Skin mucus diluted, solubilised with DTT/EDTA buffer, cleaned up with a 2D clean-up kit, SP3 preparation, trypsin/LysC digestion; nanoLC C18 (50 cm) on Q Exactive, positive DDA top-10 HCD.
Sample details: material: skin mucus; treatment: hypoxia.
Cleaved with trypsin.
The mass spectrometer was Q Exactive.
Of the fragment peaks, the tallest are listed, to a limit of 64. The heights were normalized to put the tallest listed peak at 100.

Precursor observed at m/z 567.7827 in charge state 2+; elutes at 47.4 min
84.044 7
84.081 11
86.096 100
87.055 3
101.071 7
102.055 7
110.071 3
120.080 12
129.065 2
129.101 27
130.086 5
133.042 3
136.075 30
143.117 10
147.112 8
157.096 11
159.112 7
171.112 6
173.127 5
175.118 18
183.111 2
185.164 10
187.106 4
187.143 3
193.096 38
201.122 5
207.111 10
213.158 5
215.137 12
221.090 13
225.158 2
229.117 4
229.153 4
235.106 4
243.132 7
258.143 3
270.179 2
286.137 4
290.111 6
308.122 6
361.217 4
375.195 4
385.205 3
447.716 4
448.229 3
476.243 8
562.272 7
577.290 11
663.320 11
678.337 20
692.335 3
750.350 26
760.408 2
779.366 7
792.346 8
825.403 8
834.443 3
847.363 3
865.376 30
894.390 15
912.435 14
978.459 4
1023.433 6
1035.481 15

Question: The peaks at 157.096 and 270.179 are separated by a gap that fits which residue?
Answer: Taking the difference yields 113.083, in agreement with leucine or isoleucine (L/I), residue mass 113.084.

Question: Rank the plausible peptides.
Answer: VGLDSTNC(+57.02)LR
ID confidence: secure, 99%

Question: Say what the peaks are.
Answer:
86.096,imm. L/I
865.376,y7
129.101,a2
750.350,y6
175.118,y1
1035.481,y9
157.096,b2
663.320,y5
143.117,internal-GL-CO
562.272,y4
171.112,internal-GL
201.122,internal-LD-CO
978.459,y8
229.117,internal-LD
286.137,internal-GLD
133.042,imm. C(cam)
448.229,y3
87.055,imm. N
385.205,b4
847.363,b8
270.179,b3

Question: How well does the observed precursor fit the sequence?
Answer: Calculation gives m/z 567.7822, hence an error of +0.8 ppm.